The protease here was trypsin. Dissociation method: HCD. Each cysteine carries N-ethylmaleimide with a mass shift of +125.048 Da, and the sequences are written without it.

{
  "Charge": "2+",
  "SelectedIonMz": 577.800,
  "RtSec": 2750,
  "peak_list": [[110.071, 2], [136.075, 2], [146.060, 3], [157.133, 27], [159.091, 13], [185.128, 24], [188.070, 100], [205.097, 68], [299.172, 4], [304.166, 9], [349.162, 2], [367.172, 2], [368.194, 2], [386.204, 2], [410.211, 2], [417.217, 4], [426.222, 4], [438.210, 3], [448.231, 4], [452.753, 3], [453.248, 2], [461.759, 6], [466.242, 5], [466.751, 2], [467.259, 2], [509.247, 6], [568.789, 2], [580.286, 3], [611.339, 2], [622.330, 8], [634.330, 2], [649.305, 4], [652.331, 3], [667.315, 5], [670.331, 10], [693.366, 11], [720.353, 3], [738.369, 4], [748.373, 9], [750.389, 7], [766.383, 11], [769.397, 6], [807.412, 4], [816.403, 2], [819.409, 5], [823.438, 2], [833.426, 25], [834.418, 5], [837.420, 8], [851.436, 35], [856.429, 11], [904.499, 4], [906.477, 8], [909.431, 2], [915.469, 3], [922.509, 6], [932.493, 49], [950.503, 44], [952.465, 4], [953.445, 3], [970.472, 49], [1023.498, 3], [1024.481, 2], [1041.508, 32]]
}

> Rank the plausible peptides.
1. IANSVHAGTVW (confidence 99%)

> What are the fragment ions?
y1	205.097
y2	304.166
y6	670.331
y7	769.397
y8	856.429
y9	970.472
y10	1041.508
b2	185.128
b3	299.172
b4	386.204
b6	622.330
b7	693.366
b8	750.389
b9	851.436
b9²⁺	426.222
b10	950.503
y9-H2O	952.465
y9-NH3	953.445
y10-H2O	1023.498
y10-NH3	1024.481
b4-H2O	368.194
b5-H2O	467.259
b9-H2O	833.426
b9-H2O²⁺	417.217
b10-H2O	932.493
b10-H2O²⁺	466.751
a2	157.133
a9	823.438
a10	922.509
prec-H2O²⁺	568.789
HAGT internal	367.172
NSVH internal	438.210
imm H	110.071
imm W	159.091

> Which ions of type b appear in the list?
b2, b3, b4, b6, b7, b8, b9 and b10.

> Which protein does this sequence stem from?
Aldehyde dehydrogenase (Rt10032_c03g1479, A0A511KAU6, Rhodotorula toruloides), residues 444 to 454; the same sequence is also encoded elsewhere (other genes: 2).

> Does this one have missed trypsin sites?
No.